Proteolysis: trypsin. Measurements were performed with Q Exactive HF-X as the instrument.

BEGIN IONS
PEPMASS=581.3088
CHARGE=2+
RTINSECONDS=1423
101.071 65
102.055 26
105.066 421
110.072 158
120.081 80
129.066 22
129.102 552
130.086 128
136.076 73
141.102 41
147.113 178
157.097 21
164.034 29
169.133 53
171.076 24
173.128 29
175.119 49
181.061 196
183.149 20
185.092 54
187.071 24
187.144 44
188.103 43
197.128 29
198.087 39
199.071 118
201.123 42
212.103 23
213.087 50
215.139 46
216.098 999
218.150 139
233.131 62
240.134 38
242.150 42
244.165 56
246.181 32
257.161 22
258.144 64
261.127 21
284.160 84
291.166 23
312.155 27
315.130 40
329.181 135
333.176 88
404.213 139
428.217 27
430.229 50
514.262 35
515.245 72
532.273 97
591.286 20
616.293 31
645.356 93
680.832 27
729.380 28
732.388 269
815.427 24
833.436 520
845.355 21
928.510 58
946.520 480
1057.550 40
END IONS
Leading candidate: SQLTSLQADAK (prob. 99%)
Modifications: none | Chemical formula: C48H84N14O19 | Calculated mass: 1160.6037 Da | Explained intensity: 71% | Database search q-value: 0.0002 | Precursor neutral mass: 1160.603 Da
Assigned peaks: b2 = 216.098, y1-H2O = 129.102, y8 = 833.436, y9 = 946.520, y7 = 732.388, y1 = 147.113, y4 = 404.213, y2 = 218.150, b3 = 329.181, y1-NH3 = 130.086, b2-NH3 = 199.071, y5 = 532.273, y6 = 645.356, y3 = 333.176, y5-NH3 = 515.245, immonium Q = 101.071, y9-H2O = 928.510, b4 = 430.229, internal-LT = 215.139, internal-LT-CO = 187.144, a2 = 188.103, internal-QL = 242.150, y2-NH3 = 201.123, internal-QAD = 315.130, y10-NH3 = 1057.550, b2-H2O = 198.087, y5-H2O = 514.262, internal-LT-H2O = 197.128, b3-NH3 = 312.155, internal-LQAD = 428.217, y8-H2O = 815.427, internal-AD = 187.071